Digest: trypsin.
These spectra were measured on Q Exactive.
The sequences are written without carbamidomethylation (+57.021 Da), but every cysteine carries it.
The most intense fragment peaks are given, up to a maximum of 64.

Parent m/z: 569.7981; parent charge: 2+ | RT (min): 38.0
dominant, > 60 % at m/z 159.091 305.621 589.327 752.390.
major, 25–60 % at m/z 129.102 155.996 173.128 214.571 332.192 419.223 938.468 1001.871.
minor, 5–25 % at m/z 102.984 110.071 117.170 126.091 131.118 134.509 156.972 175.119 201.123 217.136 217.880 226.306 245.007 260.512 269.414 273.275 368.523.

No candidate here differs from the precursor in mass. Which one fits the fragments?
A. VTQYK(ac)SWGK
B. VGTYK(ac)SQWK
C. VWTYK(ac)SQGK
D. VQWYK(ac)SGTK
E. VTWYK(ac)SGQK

Final answer: E, VTWYK(ac)SGQK. The b and y ions that match come to 2 for A, 0 for B, 4 for C, 0 for D and 6 for E.

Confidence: 99%
Ion assignments: 126.091 immonium K(ac)-NH3 | 129.102 y1-H2O | 159.091 immonium W | 173.128 a2 | 201.123 b2 | 332.192 y3 | 419.223 y4 | 589.327 y5 | 752.390 y6 | 938.468 y7